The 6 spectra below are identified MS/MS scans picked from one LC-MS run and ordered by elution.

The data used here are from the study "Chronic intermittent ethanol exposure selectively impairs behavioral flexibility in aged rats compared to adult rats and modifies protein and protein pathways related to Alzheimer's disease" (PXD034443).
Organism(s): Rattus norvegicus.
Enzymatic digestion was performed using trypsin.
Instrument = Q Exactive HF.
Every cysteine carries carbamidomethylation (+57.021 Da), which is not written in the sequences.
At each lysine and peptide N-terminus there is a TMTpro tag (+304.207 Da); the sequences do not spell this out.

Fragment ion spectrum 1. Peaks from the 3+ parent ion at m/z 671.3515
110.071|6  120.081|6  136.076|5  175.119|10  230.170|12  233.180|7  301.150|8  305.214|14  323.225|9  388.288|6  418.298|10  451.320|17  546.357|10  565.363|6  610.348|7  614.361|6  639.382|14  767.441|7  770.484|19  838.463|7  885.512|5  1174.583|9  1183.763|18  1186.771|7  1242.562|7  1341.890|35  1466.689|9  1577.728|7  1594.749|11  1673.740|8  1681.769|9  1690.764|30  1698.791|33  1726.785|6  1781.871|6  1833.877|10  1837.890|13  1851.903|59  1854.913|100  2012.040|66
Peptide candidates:
#1 LQYECEDYKR (near certain)
PTMs: only the fixed ones | Explained intensity: 30% | Cleavages seen: 6 of 9 | Stretches of unproven order: Y3-E4, C5-E6, Y8-K9
Ions assigned: 2012.040 precursor, 770.484 y3, 305.214 whole tag, 1594.749 y9, 418.298 b1, 546.357 b2, 175.119 y1, 1174.583 y6, 1466.689 y8, 1242.562 b7, 838.463 b4, 1577.728 y9-NH3, 885.512 y4, 136.076 Y immonium

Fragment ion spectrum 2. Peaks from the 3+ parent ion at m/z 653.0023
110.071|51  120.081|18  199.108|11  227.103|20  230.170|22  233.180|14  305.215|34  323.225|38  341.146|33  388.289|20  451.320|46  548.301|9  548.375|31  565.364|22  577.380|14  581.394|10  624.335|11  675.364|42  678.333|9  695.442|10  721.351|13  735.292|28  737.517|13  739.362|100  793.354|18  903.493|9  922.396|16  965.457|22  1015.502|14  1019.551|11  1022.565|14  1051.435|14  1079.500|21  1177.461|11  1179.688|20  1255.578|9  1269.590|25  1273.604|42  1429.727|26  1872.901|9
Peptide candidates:
#1 EDEDEELDLNK (very likely)
PTMs: only the fixed ones | Explained intensity: 18% | Cleavages seen: 6 of 10 | Stretches of unproven order: E1-E3, L7-L9
Ions assigned: 451.320 y1, 305.215 whole tag, 565.364 y2, 793.354 b4, 922.396 b5, 1051.435 b6, 678.333 b3

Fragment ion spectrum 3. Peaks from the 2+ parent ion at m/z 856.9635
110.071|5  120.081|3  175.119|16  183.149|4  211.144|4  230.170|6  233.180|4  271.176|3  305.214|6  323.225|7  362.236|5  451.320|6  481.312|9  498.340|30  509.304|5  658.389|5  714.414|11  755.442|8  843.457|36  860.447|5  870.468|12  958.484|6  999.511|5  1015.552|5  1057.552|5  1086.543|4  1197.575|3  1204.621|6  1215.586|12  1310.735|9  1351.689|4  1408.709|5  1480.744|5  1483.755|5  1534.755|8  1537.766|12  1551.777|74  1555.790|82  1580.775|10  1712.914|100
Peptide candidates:
#1 GFFVDESEPLLR (near certain)
PTMs: only the fixed ones | Explained intensity: 53% | Cleavages seen: 9 of 11 | Stretches of unproven order: P9-L11
Ions assigned: 1712.914 precursor, 843.457 y7, 498.340 y4, 175.119 y1, 1215.586 b8, 870.468 b5, 714.414 y6, 481.312 a2, 755.442 b4, 1204.621 y10, 958.484 y8, 305.214 whole tag, 999.511 b6, 1057.552 y9, 509.304 b2, 362.236 b1, 1351.689 y11, 1086.543 b7, 271.176 y2-NH3, 120.081 F immonium, 1197.575 b8-H2O

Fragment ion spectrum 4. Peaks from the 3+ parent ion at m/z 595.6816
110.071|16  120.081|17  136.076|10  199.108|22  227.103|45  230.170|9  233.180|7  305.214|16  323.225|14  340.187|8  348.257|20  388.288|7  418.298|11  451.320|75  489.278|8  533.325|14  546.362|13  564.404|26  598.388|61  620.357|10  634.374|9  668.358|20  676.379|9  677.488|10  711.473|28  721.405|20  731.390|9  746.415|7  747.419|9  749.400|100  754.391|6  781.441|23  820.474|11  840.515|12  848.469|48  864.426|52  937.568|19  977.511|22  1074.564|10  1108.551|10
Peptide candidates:
#1 LDSEVPEIFK (near certain)
PTMs: only the fixed ones | Explained intensity: 63% | Cleavages seen: 9 of 9 | Stretches of unproven order: none
Ions assigned: 749.400 b4, 451.320 y1, 598.388 y2, 848.469 b5, 227.103 int. PE, 711.473 y3, 199.108 int. PE-CO, 721.405 a4, 937.568 y5, 120.081 F immonium, 305.214 whole tag, 533.325 b2, 840.515 y4, 820.474 a5, 418.298 b1, 620.357 b3, 1074.564 b7, 731.390 b4-H2O, 340.187 int. PEI

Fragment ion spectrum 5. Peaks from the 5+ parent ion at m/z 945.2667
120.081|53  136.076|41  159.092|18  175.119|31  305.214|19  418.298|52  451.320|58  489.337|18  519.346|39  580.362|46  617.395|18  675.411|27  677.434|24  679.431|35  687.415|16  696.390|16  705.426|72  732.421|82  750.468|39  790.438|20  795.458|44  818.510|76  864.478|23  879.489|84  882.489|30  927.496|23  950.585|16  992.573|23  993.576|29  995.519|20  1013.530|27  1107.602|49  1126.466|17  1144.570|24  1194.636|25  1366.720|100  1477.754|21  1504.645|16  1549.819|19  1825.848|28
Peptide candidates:
#1 LTWIPGDDNNSPITDYVVQFEEDQFQPGVWHDHSK (very likely)
PTMs: only the fixed ones | Explained intensity: 48% | Cleavages seen: 9 of 34 | Stretches of unproven order: P5-Q26, P27-W30, H33-S34
Ions assigned: 1366.720 y9, 818.510 b4, 705.426 b3, 451.320 y1, 120.081 F immonium, 418.298 b1, 136.076 Y immonium, 519.346 b2, 675.411 y3, 1194.636 y7-H2O, 677.434 a3, 927.496 y5, 1477.754 y10-NH3, 790.438 y4, 305.214 whole tag, 159.092 W immonium, 687.415 b3-H2O

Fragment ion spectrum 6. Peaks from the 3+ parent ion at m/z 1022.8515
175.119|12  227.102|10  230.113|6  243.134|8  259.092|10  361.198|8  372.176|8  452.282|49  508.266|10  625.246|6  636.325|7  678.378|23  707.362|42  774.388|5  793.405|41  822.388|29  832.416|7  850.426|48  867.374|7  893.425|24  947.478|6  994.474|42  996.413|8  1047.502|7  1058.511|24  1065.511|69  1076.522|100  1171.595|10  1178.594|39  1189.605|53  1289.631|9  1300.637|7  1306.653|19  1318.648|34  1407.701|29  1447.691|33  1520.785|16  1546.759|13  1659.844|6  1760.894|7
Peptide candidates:
#1 FPEDGPELEEVLTQLATADAQFWR (near certain)
PTMs: only the fixed ones | Explained intensity: 98% | Cleavages seen: 22 of 23 | Stretches of unproven order: P2-E3
Ions assigned: 1076.522 b7, 1065.511 y9, 1189.605 b8, 452.282 b1, 850.426 b5, 994.474 y8, 707.362 y5, 793.405 b4, 1178.594 y10, 1318.648 b9, 1447.691 b10, 1407.701 y12, 822.388 y6, 1058.511 b7-H2O, 893.425 y7, 678.378 b3, 1306.653 y11, 1520.785 y13, 1546.759 b11, 175.119 y1, 1171.595 b8-H2O, 227.102 int. PE, 259.092 int. EE, 508.266 y3, 1289.631 y11-NH3, 243.134 int. EL, 372.176 int. ELE, 361.198 y2, 1047.502 y9-H2O, 832.416 b5-H2O, 1760.894 b13, 1300.637 b9-H2O, 636.325 y4, 947.478 b6, 230.113 int. TQ, 625.246 int. PEDGPE, 1659.844 b12